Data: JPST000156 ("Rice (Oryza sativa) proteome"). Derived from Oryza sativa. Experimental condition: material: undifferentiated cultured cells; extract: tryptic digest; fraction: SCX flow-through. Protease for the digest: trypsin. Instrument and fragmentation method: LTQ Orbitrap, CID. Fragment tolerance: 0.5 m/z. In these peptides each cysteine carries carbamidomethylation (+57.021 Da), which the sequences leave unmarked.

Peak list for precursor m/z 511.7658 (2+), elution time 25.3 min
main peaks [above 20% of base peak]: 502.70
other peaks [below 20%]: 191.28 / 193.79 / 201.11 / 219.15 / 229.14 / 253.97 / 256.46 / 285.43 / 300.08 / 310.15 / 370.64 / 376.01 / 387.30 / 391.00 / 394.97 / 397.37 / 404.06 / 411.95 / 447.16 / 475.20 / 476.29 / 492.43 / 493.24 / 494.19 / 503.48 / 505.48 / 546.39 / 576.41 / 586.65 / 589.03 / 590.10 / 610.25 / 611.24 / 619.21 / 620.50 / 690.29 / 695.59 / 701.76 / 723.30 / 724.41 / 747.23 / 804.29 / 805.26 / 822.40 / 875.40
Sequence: EAVLYHYK
Reliability: 90%
Molecular formula: C49H71N11O13
Bond coverage: 4 of 7
Precursor neutral mass: 1021.517 Da
Ion assignments: 411.95 = y(6)^2, 447.16 = y(3), 502.70 = precursor-H2O^2, 610.25 = y(4), 611.24 = y(4)+i, 723.30 = y(5), 724.41 = y(5)+i, 822.40 = y(6)